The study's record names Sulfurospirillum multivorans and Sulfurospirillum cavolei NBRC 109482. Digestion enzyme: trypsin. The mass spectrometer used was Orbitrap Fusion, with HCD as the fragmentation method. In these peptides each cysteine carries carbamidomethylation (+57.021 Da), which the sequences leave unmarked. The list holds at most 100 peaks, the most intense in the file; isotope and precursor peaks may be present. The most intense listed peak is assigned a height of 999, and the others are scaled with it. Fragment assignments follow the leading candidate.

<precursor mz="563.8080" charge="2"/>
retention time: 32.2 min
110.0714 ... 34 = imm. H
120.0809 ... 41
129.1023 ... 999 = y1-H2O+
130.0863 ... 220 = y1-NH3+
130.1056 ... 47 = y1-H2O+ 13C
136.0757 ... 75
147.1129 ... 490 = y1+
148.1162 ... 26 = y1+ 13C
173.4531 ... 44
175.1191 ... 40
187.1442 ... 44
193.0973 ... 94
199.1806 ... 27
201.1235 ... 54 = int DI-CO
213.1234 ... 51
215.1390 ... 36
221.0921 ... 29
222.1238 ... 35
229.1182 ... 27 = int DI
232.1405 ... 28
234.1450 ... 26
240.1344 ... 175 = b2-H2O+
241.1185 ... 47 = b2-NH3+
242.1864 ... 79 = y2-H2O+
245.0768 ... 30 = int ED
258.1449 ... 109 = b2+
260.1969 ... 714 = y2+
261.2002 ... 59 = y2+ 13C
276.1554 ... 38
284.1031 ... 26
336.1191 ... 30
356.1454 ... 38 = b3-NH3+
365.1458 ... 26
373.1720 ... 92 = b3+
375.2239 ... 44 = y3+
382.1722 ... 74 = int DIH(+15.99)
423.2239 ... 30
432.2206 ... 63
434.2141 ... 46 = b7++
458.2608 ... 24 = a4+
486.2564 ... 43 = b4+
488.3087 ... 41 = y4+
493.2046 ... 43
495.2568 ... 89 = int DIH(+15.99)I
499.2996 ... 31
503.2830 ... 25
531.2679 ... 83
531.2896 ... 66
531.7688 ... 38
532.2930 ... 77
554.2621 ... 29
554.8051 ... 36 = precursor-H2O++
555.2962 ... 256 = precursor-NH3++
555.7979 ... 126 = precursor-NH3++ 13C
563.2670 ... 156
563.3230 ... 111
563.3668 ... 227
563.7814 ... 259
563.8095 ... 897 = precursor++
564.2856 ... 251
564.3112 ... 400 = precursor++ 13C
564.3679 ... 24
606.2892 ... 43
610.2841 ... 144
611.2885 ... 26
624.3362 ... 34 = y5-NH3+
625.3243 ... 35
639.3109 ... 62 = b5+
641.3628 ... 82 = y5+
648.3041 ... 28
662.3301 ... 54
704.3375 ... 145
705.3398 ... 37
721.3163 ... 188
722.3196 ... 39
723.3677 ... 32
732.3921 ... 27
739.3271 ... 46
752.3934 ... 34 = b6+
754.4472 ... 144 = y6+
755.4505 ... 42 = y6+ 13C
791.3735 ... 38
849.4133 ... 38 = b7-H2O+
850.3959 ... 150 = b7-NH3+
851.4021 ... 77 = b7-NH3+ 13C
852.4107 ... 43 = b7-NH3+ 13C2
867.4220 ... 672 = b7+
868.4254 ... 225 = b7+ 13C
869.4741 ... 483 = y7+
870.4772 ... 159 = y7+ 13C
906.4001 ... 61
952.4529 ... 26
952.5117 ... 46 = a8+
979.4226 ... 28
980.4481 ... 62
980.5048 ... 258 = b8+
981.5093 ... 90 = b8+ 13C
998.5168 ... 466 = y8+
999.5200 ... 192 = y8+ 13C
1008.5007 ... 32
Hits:
* KEDIH(+15.99)IDLK	0.90
Modifications: oxidation on H5; Monoisotopic mass: 1125.6030 Da; Error: -1.4 ppm; Share of listed intensity explained: 72%; Bonds covered: 8 of 8; Order not fixed by the main ion series: none